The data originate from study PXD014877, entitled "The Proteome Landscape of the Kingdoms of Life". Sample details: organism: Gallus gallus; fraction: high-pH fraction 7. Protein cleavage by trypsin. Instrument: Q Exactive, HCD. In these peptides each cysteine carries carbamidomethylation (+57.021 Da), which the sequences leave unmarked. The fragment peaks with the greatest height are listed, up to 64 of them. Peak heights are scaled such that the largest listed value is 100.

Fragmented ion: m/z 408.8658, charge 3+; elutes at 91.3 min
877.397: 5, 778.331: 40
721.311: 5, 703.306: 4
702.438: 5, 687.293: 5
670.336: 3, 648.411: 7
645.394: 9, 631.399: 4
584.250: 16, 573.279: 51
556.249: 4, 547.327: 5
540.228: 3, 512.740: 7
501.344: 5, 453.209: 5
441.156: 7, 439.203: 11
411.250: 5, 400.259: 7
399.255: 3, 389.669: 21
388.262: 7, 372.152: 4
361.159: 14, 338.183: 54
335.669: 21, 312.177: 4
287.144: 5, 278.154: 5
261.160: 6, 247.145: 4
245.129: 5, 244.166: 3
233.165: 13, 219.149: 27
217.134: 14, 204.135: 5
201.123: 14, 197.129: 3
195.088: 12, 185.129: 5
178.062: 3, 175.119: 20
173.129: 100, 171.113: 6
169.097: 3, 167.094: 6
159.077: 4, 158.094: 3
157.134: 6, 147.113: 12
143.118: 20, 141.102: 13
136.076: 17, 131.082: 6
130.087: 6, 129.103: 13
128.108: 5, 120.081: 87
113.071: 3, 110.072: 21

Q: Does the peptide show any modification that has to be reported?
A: No modification to report.

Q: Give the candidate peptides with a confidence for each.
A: SLFVGHMDYR
Estimated probability: 99%

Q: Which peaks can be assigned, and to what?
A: {"a2": 173.129, "F immonium": 120.081, "y2": 338.183, "y6": 778.331, "int. FV-28": 219.149, "H immonium": 110.072, "y6(2+)": 389.669, "y1": 175.119, "Y immonium": 136.076, "y4": 584.250, "y5(2+)": 361.159, "b2": 201.123, "int. LF-28": 233.165, "int. GH": 195.088, "y7(2+)": 439.203, "y8(2+)": 512.740, "int. GHMD": 441.156, "int. GH-28": 167.094, "int. LF": 261.160, "y5": 721.311, "y7": 877.397, "y3": 453.209, "y5-18": 703.306, "int. FV": 247.145, "y1-17": 158.094}

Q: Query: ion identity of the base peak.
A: The ion a2 accounts for m/z 173.129: the first 2 residues (SL), charge 1+, minus CO.

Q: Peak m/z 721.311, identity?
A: m/z 721.311 is labelled y5, which refers to the last 5 residues (HMDYR), charge 1+.